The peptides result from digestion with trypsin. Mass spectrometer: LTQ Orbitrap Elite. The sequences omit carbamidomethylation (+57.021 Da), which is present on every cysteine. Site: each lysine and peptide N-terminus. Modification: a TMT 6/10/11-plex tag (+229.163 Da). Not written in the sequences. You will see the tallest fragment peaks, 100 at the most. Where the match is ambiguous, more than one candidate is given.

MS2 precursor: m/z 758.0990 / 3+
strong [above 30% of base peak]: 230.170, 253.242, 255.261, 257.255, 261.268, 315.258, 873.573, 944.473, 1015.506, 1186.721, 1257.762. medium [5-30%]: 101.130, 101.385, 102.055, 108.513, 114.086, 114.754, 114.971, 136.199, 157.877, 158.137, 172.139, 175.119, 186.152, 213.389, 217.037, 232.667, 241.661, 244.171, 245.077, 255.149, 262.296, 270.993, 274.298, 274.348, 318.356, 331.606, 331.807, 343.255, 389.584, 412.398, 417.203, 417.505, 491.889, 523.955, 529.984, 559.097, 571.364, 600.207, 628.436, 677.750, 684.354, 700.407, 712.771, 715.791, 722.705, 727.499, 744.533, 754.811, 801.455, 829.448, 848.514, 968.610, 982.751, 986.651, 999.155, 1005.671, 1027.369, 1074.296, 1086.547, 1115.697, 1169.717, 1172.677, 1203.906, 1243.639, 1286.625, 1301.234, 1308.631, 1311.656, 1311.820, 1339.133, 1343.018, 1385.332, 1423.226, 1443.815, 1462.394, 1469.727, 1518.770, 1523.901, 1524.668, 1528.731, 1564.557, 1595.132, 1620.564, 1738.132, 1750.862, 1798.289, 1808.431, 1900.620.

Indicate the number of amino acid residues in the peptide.
16 residues.

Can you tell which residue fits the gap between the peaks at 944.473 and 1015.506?
Gap: 71.033 | Match: alanine (A) | Residue mass: 71.037

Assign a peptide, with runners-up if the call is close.
1) LLDEEDAAAELEVIKR (99%)

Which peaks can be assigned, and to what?
175.119 y1; 744.533 y4; 873.573 y5; 986.651 y6; 1115.697 y7; 1186.721 y8; 1257.762 y9; 1443.815 y11; 343.255 b1; 571.364 b3; 700.407 b4; 829.448 b5; 944.473 b6; 1015.506 b7; 1086.547 b8; 1286.625 b10; 1528.731 b12; 628.436 y3-NH3; 727.499 y4-NH3; 1169.717 y8-NH3; 315.258 a1; 801.455 a5; 102.055 imm. E; 230.170 tag ion

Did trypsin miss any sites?
Number missed: 1, directly after K15.

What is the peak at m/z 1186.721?
The peak at m/z 1186.721 belongs to y8, i.e. the last 8 residues (AELEVIKR), charge 1+.

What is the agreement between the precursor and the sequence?
Against the calculated m/z of 758.0982, the error is +1.1 ppm.